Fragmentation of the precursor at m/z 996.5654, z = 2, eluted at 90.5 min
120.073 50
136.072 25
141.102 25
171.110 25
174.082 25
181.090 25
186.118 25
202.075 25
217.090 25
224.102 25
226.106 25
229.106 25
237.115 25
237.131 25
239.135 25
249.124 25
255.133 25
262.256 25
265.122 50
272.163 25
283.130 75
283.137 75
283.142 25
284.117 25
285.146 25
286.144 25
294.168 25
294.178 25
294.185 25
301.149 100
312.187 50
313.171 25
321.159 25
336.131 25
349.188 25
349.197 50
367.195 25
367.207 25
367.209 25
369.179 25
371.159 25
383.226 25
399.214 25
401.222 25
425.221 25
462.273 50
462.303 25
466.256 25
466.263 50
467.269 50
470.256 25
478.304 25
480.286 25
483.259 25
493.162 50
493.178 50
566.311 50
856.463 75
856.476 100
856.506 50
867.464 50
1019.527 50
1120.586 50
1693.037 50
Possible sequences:
1. NSVPTLSVLTITSNVVYGK - 0.60
2. something else - 0.40
Precursor neutral mass: 1991.116 Da
Annotation:
301.149: b3
466.263: y4
867.464: y8
283.142: b3-H2O
349.188: y3-H2O
367.195: y3

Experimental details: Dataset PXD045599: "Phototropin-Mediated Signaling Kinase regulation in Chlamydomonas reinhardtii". Sample organism: Chlamydomonas reinhardtii. Phosphoproteomics of Chlamydomonas reinhardtii wild type and phototropin mutant cells to find kinases in the phototropin signaling pathway. Cells were dark acclimated and then exposed to blue light. Protease: trypsin. MS used: TripleTOF 5600.